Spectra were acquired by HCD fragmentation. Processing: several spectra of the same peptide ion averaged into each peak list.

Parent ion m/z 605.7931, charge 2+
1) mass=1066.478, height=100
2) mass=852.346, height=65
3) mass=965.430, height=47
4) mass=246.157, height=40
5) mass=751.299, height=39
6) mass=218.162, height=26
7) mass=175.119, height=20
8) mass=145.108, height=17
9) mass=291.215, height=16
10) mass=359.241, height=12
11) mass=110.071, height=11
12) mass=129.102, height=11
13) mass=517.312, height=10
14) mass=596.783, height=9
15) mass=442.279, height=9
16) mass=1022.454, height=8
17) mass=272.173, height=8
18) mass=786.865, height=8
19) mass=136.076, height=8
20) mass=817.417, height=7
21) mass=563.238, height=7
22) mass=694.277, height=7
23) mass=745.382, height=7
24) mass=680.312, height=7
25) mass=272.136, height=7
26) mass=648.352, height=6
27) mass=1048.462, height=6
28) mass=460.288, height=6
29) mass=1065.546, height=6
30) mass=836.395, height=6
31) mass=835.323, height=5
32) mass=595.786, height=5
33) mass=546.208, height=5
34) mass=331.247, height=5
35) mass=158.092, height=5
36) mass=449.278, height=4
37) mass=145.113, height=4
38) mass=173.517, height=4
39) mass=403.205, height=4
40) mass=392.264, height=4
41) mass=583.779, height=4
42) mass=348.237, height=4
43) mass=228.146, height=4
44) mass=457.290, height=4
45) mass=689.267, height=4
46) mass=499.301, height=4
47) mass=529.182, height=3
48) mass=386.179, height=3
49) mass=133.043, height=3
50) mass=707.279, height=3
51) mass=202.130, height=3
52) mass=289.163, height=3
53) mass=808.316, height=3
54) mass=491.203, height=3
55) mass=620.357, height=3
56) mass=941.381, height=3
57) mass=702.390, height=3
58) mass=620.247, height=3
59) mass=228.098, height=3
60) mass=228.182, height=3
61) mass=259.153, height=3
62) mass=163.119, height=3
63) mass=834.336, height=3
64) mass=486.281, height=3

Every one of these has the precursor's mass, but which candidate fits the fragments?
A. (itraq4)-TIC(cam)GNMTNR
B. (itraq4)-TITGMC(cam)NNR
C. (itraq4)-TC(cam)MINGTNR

Option B, (itraq4)-TITGMC(cam)NNR. b and y ion matches: 6 for A, 13 for B and 5 for C.

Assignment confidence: very high, 99%
Peak assignments:
y1+ 175.12
y2+ 289.16
y3+ 403.21
y4+ 563.24
y5+ 694.28
y6+ 751.30
y7+ 852.35
y8+ 965.43
b1+ 246.16
b2+ 359.24
b3+ 460.29
b4+ 517.31
b5+ 648.35
y1-NH3+ 158.09
y2-NH3+ 272.14
y3-NH3+ 386.18
y4-NH3+ 546.21
y7-H2O+ 834.34
y7-NH3+ 835.32
b3-H2O+ 442.28
b4-H2O+ 499.30
a1+ 218.16
a2+ 331.25
a5+ 620.36
precursor-H2O++ 596.78
immonium C(cam) 133.04
intact tag 145.11